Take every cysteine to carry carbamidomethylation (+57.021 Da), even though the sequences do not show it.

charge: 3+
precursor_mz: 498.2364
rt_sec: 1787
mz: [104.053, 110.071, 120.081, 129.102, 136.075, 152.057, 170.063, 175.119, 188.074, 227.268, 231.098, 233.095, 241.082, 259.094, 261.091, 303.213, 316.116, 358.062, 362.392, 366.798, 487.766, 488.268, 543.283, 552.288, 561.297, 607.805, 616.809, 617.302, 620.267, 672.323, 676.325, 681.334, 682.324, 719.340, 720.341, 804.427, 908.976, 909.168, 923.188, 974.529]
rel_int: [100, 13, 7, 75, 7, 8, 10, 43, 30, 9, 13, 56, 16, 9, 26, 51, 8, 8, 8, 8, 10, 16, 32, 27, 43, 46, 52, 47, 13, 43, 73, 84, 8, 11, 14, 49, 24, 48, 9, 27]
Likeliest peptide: MEEEGLKDEEKR
Est. probability: 99%
PTMs: none
Elemental formula: C60H101N17O25S
Theoretical neutral mass: 1491.6875 Da
Mass error: -0.1 ppm
Backbone bonds with an ion: 9 of 11
Source protein: Serine/threonine-protein kinase 38 (STK38, Q15208)
Residues: 52-63
Observed mass: 1491.687 Da
Order taken from the database: G5-L6
Peak assignments: 175.119 [y1] | 303.213 [y2] | 561.297 [y4] | 676.325 [y5] | 804.427 [y6] | 974.529 [y8] | 487.766 [y8^2+] | 552.288 [y9^2+] | 616.809 [y10^2+] | 681.334 [y11^2+] | 261.091 [b2] | 543.283 [y4-H2O] | 607.805 [y10-H2O^2+] | 672.323 [y11-H2O^2+] | 233.095 [a2] | 231.098 [int. EE-CO] | 241.082 [int. EE-H2O] | 259.094 [int. EE] | 316.116 [int. EEG] | 104.053 [immonium M]

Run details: The sample under study is from Homo sapiens. The peptide ions were fragmented by HCD.